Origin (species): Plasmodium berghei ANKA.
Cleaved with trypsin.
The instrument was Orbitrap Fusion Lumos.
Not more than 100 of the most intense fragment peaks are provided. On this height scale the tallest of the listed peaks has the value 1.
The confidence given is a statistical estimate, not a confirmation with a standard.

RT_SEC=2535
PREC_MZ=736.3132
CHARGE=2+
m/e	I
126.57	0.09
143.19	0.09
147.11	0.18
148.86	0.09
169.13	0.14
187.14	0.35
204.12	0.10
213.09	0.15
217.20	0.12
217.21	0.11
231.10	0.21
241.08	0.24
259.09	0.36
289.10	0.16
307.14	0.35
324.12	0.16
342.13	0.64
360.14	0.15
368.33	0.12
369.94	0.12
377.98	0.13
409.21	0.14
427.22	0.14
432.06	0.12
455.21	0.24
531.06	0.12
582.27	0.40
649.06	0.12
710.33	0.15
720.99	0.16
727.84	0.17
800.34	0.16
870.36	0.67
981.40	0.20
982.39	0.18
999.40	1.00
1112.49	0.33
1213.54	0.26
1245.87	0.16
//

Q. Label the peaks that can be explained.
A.
147.11  y1
307.14  y2
582.27  y4
710.33  y5
870.36  y6
999.40  y7
1112.49  y8
1213.54  y9
259.09  b2
360.14  b3
981.40  y7-H2O
241.08  b2-H2O
342.13  b3-H2O
455.21  b4-H2O
231.10  a2
289.10  internal-C(+57.02)Q

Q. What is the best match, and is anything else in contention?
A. EETIEC(+57.02)QFQC(+57.02)K, 0.99

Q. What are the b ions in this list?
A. b2 and b3.

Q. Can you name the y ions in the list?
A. y1, y2, y4, y5, y6, y7, y8 and y9.